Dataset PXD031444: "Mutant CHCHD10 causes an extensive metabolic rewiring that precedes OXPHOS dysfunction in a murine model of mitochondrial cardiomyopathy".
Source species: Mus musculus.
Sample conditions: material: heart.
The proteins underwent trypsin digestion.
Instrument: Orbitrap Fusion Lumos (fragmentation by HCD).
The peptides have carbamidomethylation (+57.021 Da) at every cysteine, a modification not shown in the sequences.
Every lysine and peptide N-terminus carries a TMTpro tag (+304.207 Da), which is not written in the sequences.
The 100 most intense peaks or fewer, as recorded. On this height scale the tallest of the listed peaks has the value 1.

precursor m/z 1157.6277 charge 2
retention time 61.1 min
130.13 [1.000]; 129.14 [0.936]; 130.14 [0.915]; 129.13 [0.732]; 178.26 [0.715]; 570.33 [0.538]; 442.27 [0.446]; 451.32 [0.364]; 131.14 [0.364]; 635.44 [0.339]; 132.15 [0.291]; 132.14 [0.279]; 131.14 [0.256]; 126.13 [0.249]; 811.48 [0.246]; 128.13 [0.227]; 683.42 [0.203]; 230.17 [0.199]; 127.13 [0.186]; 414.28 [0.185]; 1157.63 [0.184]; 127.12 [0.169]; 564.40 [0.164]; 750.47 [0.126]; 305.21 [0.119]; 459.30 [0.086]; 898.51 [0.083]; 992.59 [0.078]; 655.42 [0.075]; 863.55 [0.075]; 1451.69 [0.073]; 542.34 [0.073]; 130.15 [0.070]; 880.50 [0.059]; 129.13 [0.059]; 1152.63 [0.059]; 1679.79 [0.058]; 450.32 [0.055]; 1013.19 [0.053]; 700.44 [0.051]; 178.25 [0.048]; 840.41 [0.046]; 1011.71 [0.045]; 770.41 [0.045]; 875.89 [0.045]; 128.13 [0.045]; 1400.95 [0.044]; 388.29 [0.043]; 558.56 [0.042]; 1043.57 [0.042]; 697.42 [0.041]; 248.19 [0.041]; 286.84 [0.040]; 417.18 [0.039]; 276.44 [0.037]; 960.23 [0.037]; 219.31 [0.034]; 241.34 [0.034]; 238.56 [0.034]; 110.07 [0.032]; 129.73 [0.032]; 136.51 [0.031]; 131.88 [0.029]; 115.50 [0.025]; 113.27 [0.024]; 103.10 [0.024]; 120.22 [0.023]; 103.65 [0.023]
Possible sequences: {"HQIQSYTCEIDALK": "99%"}
Modifications: only the fixed ones; Formula: C89[13C]14H166N22[15N]4O31S; Theoretical neutral mass: 2313.2284 Da; Share of listed intensity explained: 82%; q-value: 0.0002; Protein's organism: Mus musculus; Measured neutral mass: 2313.241 Da
Annotated peaks: 110.07 is immonium H, 126.13 is reporter ion, 127.12 is reporter ion, 127.13 is reporter ion, 128.13 is reporter ion, 128.13 is reporter ion, 129.13 is reporter ion, 129.13 is reporter ion, 129.14 is reporter ion, 130.13 is reporter ion, 130.14 is reporter ion, 130.15 is reporter ion, 131.14 is reporter ion, 131.14 is reporter ion, 132.14 is reporter ion, 132.15 is reporter ion, 305.21 is intact tag, 414.28 is a1, 442.27 is b1, 451.32 is y1, 542.34 is a2, 564.40 is y2, 570.33 is b2, 635.44 is y3, 655.42 is a3, 683.42 is b3, 750.47 is y4, 811.48 is b4, 840.41 is b11^2, 863.55 is y5, 880.50 is b5-18, 898.51 is b5, 992.59 is y6, 1043.57 is b6-18, 1152.63 is y7, 1157.63 is parent^2, 1451.69 is b9, 1679.79 is b11